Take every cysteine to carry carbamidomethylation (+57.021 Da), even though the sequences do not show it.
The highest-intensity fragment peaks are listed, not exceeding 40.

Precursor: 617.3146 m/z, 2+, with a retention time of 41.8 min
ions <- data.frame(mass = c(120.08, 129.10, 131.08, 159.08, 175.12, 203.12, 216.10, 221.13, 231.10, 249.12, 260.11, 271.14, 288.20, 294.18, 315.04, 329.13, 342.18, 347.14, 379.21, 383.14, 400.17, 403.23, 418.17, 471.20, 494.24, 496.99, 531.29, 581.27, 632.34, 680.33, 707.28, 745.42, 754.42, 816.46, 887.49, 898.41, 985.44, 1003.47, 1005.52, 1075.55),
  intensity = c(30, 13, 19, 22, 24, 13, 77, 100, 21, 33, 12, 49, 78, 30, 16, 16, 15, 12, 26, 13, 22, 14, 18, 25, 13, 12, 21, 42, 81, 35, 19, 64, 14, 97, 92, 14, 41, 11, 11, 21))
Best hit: SAGMAALTQDIR (0.99)
Modified residues: none
Formula: C50H88N16O18S
Intensity explained: 56%
Observed mass: 1232.615 Da
Explained peaks:
| m/z | ion |
|---|---|
| 131.08 | a2 |
| 159.08 | b2 |
| 175.12 | y1 |
| 216.10 | b3 |
| 260.11 | int. AGM |
| 288.20 | y2 |
| 329.13 | b4-H2O |
| 347.14 | b4 |
| 400.17 | b5-H2O |
| 403.23 | y3 |
| 418.17 | b5 |
| 471.20 | b6-H2O |
| 531.29 | y4 |
| 632.34 | y5 |
| 745.42 | y6 |
| 816.46 | y7 |
| 887.49 | y8 |
| 1075.55 | y10 |

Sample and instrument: The sample was sourced from Homo sapiens. For these spectra the fragmentation method was HCD.